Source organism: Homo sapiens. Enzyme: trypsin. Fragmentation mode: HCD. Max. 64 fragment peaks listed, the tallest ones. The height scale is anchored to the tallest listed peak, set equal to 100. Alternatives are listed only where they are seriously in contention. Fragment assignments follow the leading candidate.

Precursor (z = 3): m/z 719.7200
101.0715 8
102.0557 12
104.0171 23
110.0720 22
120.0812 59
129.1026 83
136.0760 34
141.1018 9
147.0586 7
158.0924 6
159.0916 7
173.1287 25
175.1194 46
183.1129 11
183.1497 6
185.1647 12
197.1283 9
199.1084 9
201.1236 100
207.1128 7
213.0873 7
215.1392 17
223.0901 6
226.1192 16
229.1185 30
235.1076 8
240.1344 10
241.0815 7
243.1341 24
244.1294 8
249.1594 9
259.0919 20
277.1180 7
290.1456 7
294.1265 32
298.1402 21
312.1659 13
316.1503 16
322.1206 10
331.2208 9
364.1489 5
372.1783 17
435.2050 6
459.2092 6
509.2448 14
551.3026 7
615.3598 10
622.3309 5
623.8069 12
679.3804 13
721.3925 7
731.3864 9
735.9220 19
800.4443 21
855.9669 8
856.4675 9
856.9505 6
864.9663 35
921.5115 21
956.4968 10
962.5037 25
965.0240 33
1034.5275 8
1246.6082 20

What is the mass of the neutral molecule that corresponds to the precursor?
Taking the proton mass 1.00728 off the m/z and then multiplying by 3 gives 2156.138 Da.

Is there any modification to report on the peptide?
No.

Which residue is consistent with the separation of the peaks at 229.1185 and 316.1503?
Measured gap 87.0318 versus residue mass 87.0320: a match to serine (S).

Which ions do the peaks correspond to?
175.1194 y1 | 331.2208 y2 | 731.3864 y6 | 551.3026 y9²⁺ | 679.3804 y11²⁺ | 735.9220 y12²⁺ | 800.4443 y13²⁺ | 864.9663 y14²⁺ | 921.5115 y15²⁺ | 965.0240 y16²⁺ | 229.1185 b2 | 316.1503 b3 | 158.0924 y1-NH3 | 855.9669 y14-H2O²⁺ | 298.1402 b3-H2O | 201.1236 a2 | 372.1783 internal LEE | 459.2092 internal SLEE | 101.0715 immonium Q | 102.0557 immonium E | 856.4675 y14-H2O²⁺ 13C

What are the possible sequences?
DLSLEEIQKKLEAAEERR (0.99)

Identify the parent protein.
Stathmin (STMN1, P16949), residues 44 to 61 (not unique: other genes encoding it, 1).